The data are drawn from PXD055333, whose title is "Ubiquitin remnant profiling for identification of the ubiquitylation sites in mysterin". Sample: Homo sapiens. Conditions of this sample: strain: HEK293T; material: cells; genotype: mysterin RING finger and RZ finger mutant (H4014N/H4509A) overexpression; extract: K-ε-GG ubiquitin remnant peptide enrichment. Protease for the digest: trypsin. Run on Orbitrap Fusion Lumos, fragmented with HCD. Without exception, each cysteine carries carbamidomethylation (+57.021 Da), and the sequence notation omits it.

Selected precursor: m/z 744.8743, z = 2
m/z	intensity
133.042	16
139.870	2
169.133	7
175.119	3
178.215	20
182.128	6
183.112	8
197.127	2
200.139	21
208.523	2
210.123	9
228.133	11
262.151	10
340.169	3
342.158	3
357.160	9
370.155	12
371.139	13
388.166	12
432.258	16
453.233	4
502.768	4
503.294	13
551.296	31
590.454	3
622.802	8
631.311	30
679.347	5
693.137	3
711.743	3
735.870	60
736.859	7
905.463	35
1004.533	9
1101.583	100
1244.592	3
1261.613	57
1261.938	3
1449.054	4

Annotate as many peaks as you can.
imm(C(cam)) = 133.042; internal PV-28 = 169.133; y1 = 175.119; internal PV = 197.127; a2 = 200.139; b2-18 = 210.123; b2 = 228.133; y2 = 262.151; internal VCP = 357.160; b3-18 = 370.155; b3-17 = 371.139; b3 = 388.166; y4 = 432.258; y7(2+) = 453.233; y8(2+) = 502.768; y5 = 503.294; y9(2+) = 551.296; y10-17(2+) = 622.802; y10(2+) = 631.311; precursor-18(2+) = 735.870; y7 = 905.463; y8 = 1004.533; y9 = 1101.583; y10-17 = 1244.592; y10 = 1261.613

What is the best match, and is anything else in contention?
QVCPVCK[GG]AGISR
Confidence in the match: 99%
Next best: -

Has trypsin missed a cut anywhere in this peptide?
No, none.

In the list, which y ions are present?
y1, y2, y4, y5, y7, y8, y9 and y10.

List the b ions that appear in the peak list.
b2 and b3.